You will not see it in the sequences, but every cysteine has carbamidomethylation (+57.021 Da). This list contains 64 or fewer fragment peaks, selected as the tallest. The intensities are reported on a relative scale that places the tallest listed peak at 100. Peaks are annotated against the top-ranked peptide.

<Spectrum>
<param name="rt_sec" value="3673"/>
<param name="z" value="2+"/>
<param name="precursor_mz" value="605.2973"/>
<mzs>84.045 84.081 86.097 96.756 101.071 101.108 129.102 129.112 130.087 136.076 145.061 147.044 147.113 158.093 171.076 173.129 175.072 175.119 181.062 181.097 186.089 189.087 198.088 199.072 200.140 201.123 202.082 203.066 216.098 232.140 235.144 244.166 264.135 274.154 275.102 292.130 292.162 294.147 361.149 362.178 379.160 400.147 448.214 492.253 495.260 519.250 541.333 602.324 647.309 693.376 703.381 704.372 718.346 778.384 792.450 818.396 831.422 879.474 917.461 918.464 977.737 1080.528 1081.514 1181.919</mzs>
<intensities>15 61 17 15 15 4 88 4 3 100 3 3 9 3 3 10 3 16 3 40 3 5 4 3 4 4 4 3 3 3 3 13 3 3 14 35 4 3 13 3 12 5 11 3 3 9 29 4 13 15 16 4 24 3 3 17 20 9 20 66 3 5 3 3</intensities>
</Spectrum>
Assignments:
- 175.119: y1 +R
- 232.140: y2 +G
- 448.214: y4 +SE
- 519.250: y5 +A
- 647.309: y6 +Q
- 718.346: y7 +A
- 831.422: y8 +L
- 918.464: y9 +S
- 292.130: b2 +YQ
- 379.160: b3 +S
- 158.093: y1-NH3
- 275.102: b2-NH3
- 361.149: b3-H2O
- 264.135: a2
- 173.129: internal SL-CO
- 198.088: internal QS-H2O
- 201.123: internal SL
- 216.098: internal QS
- 84.045: immonium E-H2O
- 86.097: immonium L/I
- 101.071: immonium Q
- 129.112: immonium R
- 136.076: immonium Y
Hits:
  YQSLAQASEGR, near certain, 99%
Modified residues: none | Molecular formula: C50H80N16O19 | Calculated monoisotopic mass: 1208.5786 Da | Backbone bonds with an ion: 8 of 10 | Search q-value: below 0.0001 | Order not fixed by the main ion series: Y1-Q2, S8-E9
Likely interfering peptide: KYVDTGAGLER (2+), giving b2 292.162, y6 602.324, y8 818.396, y9 917.461, y10 1080.528

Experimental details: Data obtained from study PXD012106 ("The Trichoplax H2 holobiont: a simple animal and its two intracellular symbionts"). Sample species: Trichoplax sp. H2. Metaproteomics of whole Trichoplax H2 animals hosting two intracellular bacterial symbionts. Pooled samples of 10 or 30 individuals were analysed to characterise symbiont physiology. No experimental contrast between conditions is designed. Experimental condition: material: whole animals. Enzyme: trypsin. Mass spectrometer: Q Exactive. Fragmentation method: HCD.